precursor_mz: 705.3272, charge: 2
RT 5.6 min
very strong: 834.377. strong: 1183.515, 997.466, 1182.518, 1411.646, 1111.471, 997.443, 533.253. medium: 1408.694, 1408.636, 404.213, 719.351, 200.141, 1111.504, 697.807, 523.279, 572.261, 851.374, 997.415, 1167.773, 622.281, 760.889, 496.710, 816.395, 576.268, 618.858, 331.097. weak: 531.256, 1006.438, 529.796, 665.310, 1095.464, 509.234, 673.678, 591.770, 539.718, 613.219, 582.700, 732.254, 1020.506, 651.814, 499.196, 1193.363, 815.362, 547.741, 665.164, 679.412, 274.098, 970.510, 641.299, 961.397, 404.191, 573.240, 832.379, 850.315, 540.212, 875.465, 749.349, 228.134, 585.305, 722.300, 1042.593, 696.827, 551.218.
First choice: (+57.02)-AVANYDSVEAGEK
Estimated confidence: 75%
Alternative assignments: something else, 25%
Observed mass: 1408.640 Da
Fragment assignments: 200.141 (a2), 228.134 (b2), 404.213 (y4), 533.253 (y5), 547.741 (y10-17^2), 576.268 (b5), 591.770 (y11^2), 641.299 (y12^2), 696.827 (p-17^2), 719.351 (y7), 834.377 (y8), 997.443 (y9), 1006.438 (b9), 1111.504 (y10), 1182.518 (y11)

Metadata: The specimen is from Mus musculus. Experimental condition: method: nanoLC-MS/MS, timsTOF Pro. Enzyme used for proteolysis: trypsin.